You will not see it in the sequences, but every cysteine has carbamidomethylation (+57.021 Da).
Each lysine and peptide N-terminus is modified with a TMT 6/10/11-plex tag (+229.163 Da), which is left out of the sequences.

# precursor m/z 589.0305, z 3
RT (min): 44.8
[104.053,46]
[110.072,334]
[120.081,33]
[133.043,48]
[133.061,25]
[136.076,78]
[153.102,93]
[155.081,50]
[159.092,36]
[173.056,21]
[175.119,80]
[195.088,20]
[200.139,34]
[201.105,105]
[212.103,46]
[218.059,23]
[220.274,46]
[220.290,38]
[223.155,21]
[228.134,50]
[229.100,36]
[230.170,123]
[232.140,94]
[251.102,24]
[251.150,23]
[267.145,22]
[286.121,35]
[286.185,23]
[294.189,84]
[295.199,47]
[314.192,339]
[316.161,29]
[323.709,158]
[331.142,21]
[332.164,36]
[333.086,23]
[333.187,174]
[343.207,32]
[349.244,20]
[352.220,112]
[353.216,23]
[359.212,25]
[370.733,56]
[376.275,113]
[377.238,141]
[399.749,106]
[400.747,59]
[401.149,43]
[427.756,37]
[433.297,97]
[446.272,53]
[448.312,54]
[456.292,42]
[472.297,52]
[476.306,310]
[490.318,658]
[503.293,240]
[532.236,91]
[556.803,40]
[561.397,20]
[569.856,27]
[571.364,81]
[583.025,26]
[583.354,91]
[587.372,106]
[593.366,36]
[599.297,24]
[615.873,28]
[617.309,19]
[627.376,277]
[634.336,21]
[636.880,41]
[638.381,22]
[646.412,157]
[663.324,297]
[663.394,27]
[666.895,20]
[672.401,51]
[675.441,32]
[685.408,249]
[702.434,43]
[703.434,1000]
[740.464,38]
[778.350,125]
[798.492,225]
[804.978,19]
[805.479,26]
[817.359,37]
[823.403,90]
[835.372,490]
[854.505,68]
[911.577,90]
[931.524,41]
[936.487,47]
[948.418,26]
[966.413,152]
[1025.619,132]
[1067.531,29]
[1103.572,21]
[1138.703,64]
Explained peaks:
376.275: y1+
433.297: y2+
490.318: y3+
627.376: y4+
314.192: y4++
740.464: y5+
370.733: y5++
854.505: y6+
427.756: y6++
359.212: b1+
472.297: b2+
571.364: b3+
685.408: b4+
798.492: b5+
911.577: b6+
1025.619: b7+
1138.703: b8+
638.381: b9++
666.895: b10++
583.025: precursor-H2O+++
583.354: precursor-NH3+++
110.072: H immonium
230.170: cleaved tag
Shortlist:
* EIVNLLNLHGGK (99%)
Modified residues: only the fixed ones
Formula: C74[13C]8H139N19[15N]2O21
Matched intensity: 34%
Bond coverage: 11 of 11
Neutral mass: 1764.070 Da
Order not fixed by the main ion series: none
Likely co-fragmented peptide: FVIGGPMGDCGLTGR, 3+, precursor 589.30. Ions: y1+ 175.119, y2+ 232.140, y3+ 333.187, y4+ 446.272, b2+ 476.306, y5+ 503.293, b4+ 646.412, y6+ 663.324, b5+ 703.434, y7+ 778.350, y8+ 835.372, b7+ 931.524, y9+ 966.413, b9+ 1103.572

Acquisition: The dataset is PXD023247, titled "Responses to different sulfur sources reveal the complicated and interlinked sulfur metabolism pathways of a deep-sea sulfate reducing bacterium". Species of origin: Oceanidesulfovibrio marinus. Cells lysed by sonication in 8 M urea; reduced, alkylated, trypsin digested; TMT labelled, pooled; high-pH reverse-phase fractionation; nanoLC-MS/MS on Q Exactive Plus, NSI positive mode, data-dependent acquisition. Sample details: run type: fraction series; strain: CS1; material: cells. enzyme=trypsin. Measured on Q Exactive Plus (HCD).